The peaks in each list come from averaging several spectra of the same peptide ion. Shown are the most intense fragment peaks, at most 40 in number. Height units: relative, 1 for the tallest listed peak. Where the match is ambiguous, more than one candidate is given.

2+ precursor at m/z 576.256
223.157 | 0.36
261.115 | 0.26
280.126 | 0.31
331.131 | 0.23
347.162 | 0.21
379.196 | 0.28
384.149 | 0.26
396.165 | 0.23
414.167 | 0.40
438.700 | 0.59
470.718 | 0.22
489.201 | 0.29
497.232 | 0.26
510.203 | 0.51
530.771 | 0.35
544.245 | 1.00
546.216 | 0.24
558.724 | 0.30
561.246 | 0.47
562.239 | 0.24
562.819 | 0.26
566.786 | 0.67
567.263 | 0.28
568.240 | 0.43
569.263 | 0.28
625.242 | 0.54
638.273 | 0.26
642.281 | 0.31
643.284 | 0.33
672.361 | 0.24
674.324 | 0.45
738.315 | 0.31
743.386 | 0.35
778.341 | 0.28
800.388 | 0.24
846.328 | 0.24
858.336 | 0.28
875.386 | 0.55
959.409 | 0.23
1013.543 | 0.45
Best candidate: FEHIDM[Oxidation]SEK (0.99)
Modifications: oxidation on M6
Calculated mass: 1150.4965 Da
Cleavages seen: 4 of 8
Order taken from the database: F1-E2, M6-K9
Assignments: 396.165 (b3-H2O); 414.167 (b3); 510.203 (y4); 544.245 (precursor-CH4SO++); 561.246 (y5-CH4SO); 567.263 (precursor-H2O++); 625.242 (y5); 642.281 (b5); 674.324 (y6-CH4SO); 738.315 (y6); 858.336 (b7-H2O); 875.386 (y7)

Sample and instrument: The analysed material came from Zea mays. Fragmentation = CID.